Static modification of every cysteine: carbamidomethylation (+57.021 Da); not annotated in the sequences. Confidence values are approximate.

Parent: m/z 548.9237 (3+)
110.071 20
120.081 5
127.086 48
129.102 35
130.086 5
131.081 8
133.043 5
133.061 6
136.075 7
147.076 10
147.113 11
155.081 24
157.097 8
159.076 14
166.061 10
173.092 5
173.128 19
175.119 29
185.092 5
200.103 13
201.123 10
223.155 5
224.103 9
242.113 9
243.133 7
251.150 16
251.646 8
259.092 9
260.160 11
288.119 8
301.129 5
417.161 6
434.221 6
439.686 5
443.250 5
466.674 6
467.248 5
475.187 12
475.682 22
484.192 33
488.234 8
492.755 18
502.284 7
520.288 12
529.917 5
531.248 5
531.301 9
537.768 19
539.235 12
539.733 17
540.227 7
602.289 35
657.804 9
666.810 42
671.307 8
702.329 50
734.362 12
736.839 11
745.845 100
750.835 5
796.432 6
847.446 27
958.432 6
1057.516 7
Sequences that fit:
#1 GPSAEEVQETDRNGR	confident, 99%
PTMs: none
Elemental formula: C64H105N23O28
Share of listed intensity explained: 53%
Cleavages seen: 9 of 14
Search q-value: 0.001
From protein: Ankyrin repeat domain 33B (ANKRD33B, E1BQ20)
Protein positions: 108-122
Organism: Bos taurus
Neutral mass: 1643.749 Da
Order taken from the database: Q8-D11, R12-G14
What each peak is:
  175.119 y1+
  502.284 y4+
  251.646 y4++
  488.234 y8++
  537.768 y9++
  602.289 y10++
  666.810 y11++
  702.329 y12++
  745.845 y13++
  529.917 y14+++
  155.081 b2+
  242.113 b3+
  243.133 y4-NH3++
  958.432 y8-NH3+
  657.804 y11-H2O++
  736.839 y13-H2O++
  224.103 b3-H2O+
  127.086 a2+
  131.081 SA-CO internal
  157.097 PS-CO internal
  159.076 SA internal
  185.092 PS internal
  259.092 EE internal
  288.119 SAE internal
  417.161 SAEE internal

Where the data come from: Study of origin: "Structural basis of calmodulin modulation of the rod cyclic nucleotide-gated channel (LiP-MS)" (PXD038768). The sample was prepared from Bos taurus. Sample details: material: rod outer segment membranes. Enzyme: trypsin. Instrument: Orbitrap Exploris 480, HCD.